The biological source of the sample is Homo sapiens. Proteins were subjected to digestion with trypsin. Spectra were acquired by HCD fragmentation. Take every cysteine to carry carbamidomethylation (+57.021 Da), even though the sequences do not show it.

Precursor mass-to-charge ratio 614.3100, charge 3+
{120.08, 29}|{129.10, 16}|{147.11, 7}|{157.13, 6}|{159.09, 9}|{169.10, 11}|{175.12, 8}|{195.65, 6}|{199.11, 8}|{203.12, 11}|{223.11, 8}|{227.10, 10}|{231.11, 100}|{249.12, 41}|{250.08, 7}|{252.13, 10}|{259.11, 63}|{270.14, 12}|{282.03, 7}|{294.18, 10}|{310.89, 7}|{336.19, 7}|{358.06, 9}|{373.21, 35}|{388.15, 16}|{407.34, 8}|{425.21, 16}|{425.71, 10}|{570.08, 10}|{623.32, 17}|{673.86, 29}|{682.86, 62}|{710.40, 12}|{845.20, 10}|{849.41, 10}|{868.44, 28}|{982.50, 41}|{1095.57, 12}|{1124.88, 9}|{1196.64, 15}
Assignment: [+42.0106]-SFEAPATINSASLHPEK
Match confidence: confident
Modifications: acetylation on the N-terminus | Chemical formula: C81H125N21O28 | Calculated mass: 1839.9003 Da | Mass error: +4.3 ppm | Matched intensity: 62% | Backbone bonds with an ion: 8 of 16 | Organism: Homo sapiens | Order not shown by the fragments: S1-A4, P5-A6, S10-A11, S12-H14, P15-E16
Assignments: 259.11 is b2-18 | 682.86 is y13^2+ | 249.12 is a2 | 982.50 is y9 | 373.21 is y3 | 120.08 is Imm-F | 673.86 is y13-18^2+ | 868.44 is y8 | 129.10 is y1-18 | 388.15 is b3-18 | 1196.64 is y11 | 270.14 is internal-PAT | 710.40 is y6 | 1095.57 is y10 | 169.10 is internal-AP | 227.10 is internal-PE | 252.13 is internal-PAT-18 | 199.11 is internal-PE-28 | 147.11 is y1